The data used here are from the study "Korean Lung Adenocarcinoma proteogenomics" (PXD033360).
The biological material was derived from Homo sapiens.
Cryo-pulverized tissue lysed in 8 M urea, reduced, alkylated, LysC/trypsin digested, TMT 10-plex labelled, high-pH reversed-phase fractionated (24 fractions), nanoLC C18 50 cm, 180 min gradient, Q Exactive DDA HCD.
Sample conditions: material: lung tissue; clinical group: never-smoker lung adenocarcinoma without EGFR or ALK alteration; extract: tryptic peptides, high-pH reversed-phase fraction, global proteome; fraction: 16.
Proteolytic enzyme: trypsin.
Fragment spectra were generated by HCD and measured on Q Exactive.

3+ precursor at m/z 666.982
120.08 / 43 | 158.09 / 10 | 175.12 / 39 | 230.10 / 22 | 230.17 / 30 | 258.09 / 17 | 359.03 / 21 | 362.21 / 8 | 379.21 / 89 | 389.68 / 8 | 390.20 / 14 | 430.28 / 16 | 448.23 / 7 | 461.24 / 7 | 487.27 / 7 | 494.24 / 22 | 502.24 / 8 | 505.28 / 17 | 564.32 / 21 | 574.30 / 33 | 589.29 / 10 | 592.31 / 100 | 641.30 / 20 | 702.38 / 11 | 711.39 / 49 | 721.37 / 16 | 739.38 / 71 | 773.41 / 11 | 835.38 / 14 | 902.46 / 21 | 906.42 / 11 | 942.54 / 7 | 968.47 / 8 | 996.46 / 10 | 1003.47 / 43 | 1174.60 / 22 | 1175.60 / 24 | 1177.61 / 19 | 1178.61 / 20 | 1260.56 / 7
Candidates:
1. (tmt)-STSSFPC(cam)PAGHFN(deam)GFR (firm, 99%)
Chemical formula: C86[13C]4H128N23[15N]O26S; Monoisotopic mass: 1997.9257 Da; Explained intensity: 77%; Protein match: Galectin-3-binding protein (LGALS3BP, Q08380); Protein positions: 555-570; Organism: Homo sapiens
Matched peaks:
120.08	immonium F
158.09	y1-NH3
175.12	y1
230.10	int(PC(cam)-CO)
230.17	tag ion
258.09	int(PC(cam))
379.21	y3
389.68	y6++
487.27	b3-H2O
494.24	y4
502.24	y9++
505.28	b3
564.32	a4
574.30	b4-H2O
592.31	b4
641.30	y5
711.39	a5
721.37	b5-H2O
739.38	b5
835.38	y7
906.42	y8
968.47	a7
996.46	b7
1003.47	y9
1260.56	y11